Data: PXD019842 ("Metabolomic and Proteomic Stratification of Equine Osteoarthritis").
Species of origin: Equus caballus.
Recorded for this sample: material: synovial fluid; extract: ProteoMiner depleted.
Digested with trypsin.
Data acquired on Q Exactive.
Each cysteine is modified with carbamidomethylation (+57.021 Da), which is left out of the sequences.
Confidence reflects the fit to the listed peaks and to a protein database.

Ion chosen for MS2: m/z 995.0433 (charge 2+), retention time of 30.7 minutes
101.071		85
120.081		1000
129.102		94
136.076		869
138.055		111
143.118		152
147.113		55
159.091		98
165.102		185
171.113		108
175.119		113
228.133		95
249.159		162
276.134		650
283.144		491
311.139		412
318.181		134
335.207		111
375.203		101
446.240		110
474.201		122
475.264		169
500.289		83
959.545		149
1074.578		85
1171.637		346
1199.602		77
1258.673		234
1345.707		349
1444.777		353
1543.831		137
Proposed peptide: GIFQVVSGGTVLQLDRGDK
ID confidence: 0.90
Mods: none | Elemental formula: C87H145N25O28 | Calculated monoisotopic mass: 1988.0691 Da | Precursor mass error: +1.5 ppm | Measured neutral mass: 1988.072 Da | Residues whose order the peaks leave open: G1-I2, G8-D15, R16-D18
Peak labels:
imm(F): 120.08
y14+: 1444.78
y13+: 1345.71
y12+: 1258.67
y4+: 475.26
a2+: 143.12
y15+: 1543.83
b3+: 318.18
b4+: 446.24
b2+: 171.11
int. FQV: 375.20
y1-H2O+: 129.10
imm(Q): 101.07
y1+: 147.11